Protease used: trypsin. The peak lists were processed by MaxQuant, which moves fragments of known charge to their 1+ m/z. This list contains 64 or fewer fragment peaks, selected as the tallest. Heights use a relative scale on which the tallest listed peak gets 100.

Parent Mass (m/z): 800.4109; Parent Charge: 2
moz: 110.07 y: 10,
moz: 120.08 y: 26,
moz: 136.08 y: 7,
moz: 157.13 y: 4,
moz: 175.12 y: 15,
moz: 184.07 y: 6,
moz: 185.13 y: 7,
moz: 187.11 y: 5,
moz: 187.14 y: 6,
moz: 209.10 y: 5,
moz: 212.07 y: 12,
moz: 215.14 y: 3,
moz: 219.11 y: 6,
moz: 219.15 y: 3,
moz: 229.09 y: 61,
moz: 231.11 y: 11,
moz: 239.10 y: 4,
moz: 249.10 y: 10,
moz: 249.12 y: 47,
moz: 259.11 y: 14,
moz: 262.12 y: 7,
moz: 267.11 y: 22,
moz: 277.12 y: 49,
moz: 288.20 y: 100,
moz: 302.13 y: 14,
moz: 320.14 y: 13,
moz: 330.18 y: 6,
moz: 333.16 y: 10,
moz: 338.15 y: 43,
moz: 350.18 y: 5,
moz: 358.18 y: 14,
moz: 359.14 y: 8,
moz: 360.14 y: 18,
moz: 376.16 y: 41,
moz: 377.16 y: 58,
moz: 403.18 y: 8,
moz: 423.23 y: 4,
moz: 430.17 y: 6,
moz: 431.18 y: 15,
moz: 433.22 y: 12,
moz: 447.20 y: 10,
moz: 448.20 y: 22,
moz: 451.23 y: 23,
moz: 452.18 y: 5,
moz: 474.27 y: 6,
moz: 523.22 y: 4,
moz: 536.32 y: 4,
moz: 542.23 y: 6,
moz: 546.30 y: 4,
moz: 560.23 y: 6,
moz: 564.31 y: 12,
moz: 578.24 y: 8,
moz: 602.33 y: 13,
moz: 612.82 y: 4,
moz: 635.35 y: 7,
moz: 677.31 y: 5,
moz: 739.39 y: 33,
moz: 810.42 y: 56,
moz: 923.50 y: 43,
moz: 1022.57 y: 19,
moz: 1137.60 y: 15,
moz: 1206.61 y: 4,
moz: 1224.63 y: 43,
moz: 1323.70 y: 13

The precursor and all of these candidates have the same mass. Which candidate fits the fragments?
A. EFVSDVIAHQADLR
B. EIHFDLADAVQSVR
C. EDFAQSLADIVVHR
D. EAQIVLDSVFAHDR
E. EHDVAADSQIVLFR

A, peptide EFVSDVIAHQADLR.

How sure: very high
Interpreted peaks: 175.12 y1, 288.20 y2, 474.27 y4, 602.33 y5, 739.39 y6, 810.42 y7, 923.50 y8, 1022.57 y9, 1137.60 y10, 1224.63 y11, 612.82 y11++, 1323.70 y12, 277.12 b2, 578.24 b5, 677.31 b6, 259.11 b2-H2O, 358.18 b3-H2O, 560.23 b5-H2O, 249.12 a2, 157.13 int(IA-CO), 185.13 int(IA), 187.11 int(VS), 209.10 int(AH), 302.13 int(VSD), 110.07 H immonium, 120.08 F immonium